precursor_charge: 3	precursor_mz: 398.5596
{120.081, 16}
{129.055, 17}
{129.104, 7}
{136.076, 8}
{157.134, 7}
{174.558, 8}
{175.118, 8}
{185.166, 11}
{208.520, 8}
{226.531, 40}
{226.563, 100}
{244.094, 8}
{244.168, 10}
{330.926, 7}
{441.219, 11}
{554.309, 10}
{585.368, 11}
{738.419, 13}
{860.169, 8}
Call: GGEVLAILHER
Est. probability: 99%
Modified residues: none | Molecular formula: C52H88N16O16 | Calculated mass: 1192.6564 Da | Matched intensity: 16% | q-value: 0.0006 | Measured neutral mass: 1192.657 Da | Residues whose order the peaks leave open: G1-E3, V4-L5, A6-I7, H9-E10
Peaks accounted for: 175.118 [y(1)], 441.219 [y(3)], 554.309 [y(4)], 738.419 [y(6)], 244.094 [b(3)]

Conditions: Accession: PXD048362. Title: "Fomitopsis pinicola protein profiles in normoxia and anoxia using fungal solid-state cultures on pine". The sample originates from Fomitopsis pinicola. Peptides were produced with trypsin as the protease. Measurements were performed with Orbitrap Exploris 480 as the instrument.